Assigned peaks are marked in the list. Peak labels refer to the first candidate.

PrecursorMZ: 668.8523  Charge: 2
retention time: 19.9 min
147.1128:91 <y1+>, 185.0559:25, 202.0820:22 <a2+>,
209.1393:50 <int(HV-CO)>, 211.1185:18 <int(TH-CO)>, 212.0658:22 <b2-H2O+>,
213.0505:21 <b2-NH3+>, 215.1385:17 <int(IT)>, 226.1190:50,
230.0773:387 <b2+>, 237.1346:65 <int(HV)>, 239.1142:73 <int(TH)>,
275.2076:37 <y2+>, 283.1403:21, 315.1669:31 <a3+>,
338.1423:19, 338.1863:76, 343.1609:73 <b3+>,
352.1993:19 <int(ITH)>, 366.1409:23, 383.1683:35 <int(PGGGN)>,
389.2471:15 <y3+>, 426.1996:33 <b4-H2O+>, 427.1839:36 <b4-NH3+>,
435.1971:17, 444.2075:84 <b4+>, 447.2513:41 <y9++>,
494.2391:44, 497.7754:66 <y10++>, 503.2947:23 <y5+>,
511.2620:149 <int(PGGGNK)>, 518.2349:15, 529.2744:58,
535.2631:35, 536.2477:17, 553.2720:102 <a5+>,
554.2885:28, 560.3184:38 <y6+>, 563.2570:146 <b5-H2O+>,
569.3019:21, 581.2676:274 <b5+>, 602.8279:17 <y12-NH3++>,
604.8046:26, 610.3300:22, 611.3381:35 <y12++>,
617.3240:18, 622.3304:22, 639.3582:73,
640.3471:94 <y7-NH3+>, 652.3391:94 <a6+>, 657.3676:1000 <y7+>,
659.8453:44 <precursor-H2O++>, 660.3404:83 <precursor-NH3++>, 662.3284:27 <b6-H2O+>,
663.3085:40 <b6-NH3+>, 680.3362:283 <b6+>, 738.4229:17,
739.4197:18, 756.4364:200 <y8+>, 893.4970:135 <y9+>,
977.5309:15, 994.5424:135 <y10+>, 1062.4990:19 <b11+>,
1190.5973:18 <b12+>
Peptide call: DNITHVPGGGNKK
Confidence in the match: 0.99
Elemental formula: C56H93N19O19
Matched intensity: 86%
Bond coverage: 11 of 12
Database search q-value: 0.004
Protein match: Microtubule-associated protein tau (MAPT, P10636)
Protein positions: 675-687
Protein's organism: Homo sapiens
Observed mass: 1335.690 Da
Stretches of unproven order: none

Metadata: Source organism: Homo sapiens. Experimental condition: treatment: CK1 delta kinase. Digest: trypsin. Measured on Orbitrap Exploris 480 (HCD).